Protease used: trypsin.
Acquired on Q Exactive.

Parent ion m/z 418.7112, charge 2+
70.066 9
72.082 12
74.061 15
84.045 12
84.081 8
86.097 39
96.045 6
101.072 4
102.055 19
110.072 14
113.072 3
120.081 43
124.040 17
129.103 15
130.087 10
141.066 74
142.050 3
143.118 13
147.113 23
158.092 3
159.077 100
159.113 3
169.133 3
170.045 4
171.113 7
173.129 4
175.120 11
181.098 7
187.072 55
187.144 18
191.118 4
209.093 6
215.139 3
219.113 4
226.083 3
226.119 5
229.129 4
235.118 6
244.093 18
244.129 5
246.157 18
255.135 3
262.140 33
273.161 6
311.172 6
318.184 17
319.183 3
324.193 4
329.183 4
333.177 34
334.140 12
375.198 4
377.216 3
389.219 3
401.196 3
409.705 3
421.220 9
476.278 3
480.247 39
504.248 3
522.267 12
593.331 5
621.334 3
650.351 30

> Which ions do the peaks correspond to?
y1 147.113, y2 262.140, y3 333.177, y4 480.247, y5 593.331, y6 650.351, b2 187.072, b3 244.093, b5 504.248, y1-H2O 129.103, y1-NH3 130.087, y2-H2O 244.129, b3-H2O 226.083, a2 159.077, precursor-H2O 2+ 409.705, GL-CO internal 143.118, GL internal 171.113, FA-CO internal 191.118, FA internal 219.113, GLF internal 318.184, FAD internal 334.140, GLFA internal 389.219, imm E-H2O 84.045, imm K-NH3 84.081, imm L/I 86.097, imm E 102.055, imm F 120.081

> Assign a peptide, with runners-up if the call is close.
GEGLFADK
Confidence in the match: near certain, 99%

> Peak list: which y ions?
y1, y2, y3, y4, y5 and y6.